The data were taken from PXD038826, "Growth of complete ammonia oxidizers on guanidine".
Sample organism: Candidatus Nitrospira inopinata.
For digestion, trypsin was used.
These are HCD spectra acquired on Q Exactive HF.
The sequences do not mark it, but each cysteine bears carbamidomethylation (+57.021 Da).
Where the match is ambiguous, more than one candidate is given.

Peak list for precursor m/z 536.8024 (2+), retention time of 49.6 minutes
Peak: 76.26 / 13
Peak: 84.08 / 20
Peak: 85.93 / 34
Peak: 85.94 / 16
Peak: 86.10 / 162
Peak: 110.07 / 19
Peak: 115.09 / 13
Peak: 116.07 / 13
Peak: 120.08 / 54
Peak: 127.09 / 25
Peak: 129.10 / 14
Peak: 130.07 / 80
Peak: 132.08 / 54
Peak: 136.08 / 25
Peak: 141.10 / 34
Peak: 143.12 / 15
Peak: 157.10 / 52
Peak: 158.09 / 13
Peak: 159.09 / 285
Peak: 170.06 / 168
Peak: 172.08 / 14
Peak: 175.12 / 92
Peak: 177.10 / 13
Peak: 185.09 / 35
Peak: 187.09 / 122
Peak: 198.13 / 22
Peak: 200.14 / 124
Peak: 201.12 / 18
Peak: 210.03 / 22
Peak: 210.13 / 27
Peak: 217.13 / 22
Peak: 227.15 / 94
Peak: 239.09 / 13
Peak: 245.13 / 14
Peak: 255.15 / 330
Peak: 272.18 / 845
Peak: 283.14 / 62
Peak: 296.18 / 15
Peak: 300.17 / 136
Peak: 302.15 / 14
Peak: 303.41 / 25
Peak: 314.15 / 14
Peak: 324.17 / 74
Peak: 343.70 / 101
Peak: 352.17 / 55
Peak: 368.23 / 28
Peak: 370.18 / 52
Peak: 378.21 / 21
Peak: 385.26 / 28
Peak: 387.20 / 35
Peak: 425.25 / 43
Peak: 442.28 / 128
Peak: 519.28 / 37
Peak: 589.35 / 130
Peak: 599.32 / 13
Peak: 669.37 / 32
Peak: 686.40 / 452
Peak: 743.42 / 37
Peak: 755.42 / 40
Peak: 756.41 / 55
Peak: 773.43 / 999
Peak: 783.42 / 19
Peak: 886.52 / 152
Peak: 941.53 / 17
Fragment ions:
mz,ion
175.12,y1
385.26,y3
442.28,y4
589.35,y5
686.40,y6
343.70,y6(2+)
773.43,y7
886.52,y8
300.17,b2
387.20,b3
158.09,y1-17
368.23,y3-17
425.25,y4-17
669.37,y6-17
755.42,y7-18
756.41,y7-17
378.21,y7-18(2+)
272.18,a2
157.10,internal SP-28
185.09,internal SP
201.12,internal IS
217.13,internal PF-28
245.13,internal PF
302.15,internal PFG
86.10,immonium L/I
120.08,immonium F
159.09,immonium W
Possible sequences:
1) WISPFGPLR, probability 99%
Chemical formula: C53H77N13O11; Theoretical neutral mass: 1071.5866 Da; Mass error: +3.4 ppm; Share of listed intensity explained: 70%; Bonds covered: 7 of 8; Organism: Candidatus Nitrospira; Observed mass: 1071.590 Da